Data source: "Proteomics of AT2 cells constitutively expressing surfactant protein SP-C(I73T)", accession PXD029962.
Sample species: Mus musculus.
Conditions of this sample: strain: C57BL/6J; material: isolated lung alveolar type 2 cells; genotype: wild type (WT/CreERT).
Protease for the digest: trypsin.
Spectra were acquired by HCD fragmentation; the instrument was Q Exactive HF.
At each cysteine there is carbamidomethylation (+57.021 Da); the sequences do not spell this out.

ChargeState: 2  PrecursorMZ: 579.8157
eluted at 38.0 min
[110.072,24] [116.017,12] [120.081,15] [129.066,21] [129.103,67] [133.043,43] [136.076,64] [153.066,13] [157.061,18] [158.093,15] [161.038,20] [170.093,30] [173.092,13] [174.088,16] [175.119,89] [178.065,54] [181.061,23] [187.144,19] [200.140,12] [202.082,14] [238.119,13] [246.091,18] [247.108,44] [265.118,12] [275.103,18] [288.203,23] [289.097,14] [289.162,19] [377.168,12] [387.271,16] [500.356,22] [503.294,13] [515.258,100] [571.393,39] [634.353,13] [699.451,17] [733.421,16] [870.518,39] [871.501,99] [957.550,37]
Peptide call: NSSGNQALVLR
Confidence: 0.99
Calculated mass: 1157.6153 Da; Explained intensity: 28%; Precursor neutral mass: 1157.617 Da; Order taken from the database: N1-S2, G4-N5
Fragment assignments:
- 175.119: y1+
- 571.393: y5+
- 870.518: y8+
- 957.550: y9+
- 288.203: y2+
- 500.356: y4+
- 699.451: y6+
- 387.271: y3+
- 174.088: a2+
- 158.093: y1-NH3+
- 202.082: b2+